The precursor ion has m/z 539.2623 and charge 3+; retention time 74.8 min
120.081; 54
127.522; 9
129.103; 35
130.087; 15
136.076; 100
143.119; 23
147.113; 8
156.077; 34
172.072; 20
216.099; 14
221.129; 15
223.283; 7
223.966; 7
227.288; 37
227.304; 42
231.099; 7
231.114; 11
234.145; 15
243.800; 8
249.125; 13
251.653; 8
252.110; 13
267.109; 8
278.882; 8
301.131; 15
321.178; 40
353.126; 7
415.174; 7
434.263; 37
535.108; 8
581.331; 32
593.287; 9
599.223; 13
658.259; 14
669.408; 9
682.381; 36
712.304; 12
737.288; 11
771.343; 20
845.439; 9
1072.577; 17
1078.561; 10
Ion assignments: y_1+ at 147.113 | y_2+ at 234.145 | y_3+ at 321.178 | y_4+ at 434.263 | y_5+ at 581.331 | y_6+ at 682.381 | y_7+ at 845.439 | y_9+ at 1072.577 | b_5+ at 658.259 | b_6+ at 771.343 | y_1-H2O+ at 129.103 | y_1-NH3+ at 130.087 | a_2+ at 216.099 | int TF-CO at 221.129 | int TF-H2O at 231.114 | int TF at 249.125 | int HN at 252.110 | int YH at 301.131 | int YHN at 415.174 | immonium F at 120.081 | immonium Y at 136.076
Candidate sequences:
1. NEYHNLYTFISSK (prob. 99%)
Modifications: none; Precursor error: -1.7 ppm; Share of listed intensity explained: 64%; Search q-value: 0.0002; From protein: FACT complex subunit SSRP1 (SSRP1, Q05153); Residues: 422-434

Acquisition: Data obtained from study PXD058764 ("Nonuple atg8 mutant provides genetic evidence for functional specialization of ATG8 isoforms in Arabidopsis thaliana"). The specimen is from Arabidopsis thaliana. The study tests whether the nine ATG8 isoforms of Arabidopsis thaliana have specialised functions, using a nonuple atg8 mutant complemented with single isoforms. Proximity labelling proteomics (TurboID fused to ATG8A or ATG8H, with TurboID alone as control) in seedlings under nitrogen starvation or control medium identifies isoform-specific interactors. Sample conditions: strain: Col-0; material: seedlings, 7-day-old; extract: streptavidin pull-down of biotinylated proteins, on-bead trypsin digest. Digestion enzyme: trypsin. MS instrument: Orbitrap Exploris 480 | fragmentation: HCD.